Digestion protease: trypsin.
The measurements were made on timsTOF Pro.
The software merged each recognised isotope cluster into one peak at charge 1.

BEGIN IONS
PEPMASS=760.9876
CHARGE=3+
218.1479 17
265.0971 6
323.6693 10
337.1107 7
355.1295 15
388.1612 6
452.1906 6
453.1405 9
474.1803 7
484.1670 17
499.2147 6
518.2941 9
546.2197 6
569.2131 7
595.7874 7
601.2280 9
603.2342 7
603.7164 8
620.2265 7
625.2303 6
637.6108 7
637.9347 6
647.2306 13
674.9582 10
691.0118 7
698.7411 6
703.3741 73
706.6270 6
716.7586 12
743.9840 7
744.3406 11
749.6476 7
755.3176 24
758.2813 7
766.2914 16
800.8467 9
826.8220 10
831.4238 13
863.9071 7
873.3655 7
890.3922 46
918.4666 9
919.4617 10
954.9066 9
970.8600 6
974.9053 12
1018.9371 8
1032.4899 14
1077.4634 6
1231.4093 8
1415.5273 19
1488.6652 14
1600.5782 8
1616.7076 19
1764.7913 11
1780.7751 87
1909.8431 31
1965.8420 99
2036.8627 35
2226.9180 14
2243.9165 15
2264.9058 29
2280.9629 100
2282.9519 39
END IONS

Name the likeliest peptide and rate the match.
* EDAGEYEC[+57.0215]HASNSQGQASAAAK (99%)

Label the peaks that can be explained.
218.15	y2
355.13	b4-H2O
453.14	internal-YEC[+57.0215]
484.17	b5-H2O
518.29	y6
595.79	y13(2+)
625.23	b11(2+)
647.23	b6-H2O
703.37	y8
716.76	b13-H2O(2+)
744.34	y15(2+)
755.32	parent-NH3(3+)
831.42	y9
890.39	y17(2+)
918.47	y10
919.46	y10 13C
954.91	y18(2+)
974.91	y19-NH3(2+)
1018.94	y20(2+)
1032.49	y11
1231.41	b11-H2O
1616.71	y16
1965.84	y19
2036.86	y20

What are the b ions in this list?
b11.

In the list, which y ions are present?
y2, y6, y8, y9, y10, y11, y13, y15, y16, y17, y18, y19 and y20.

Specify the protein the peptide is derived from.
Insulin-like growth factor-binding protein 7 (Igfbp7, Q61581), residues 240 to 261.

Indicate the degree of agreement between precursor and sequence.
m/z (calc) = 760.9856; error = +2.7 ppm.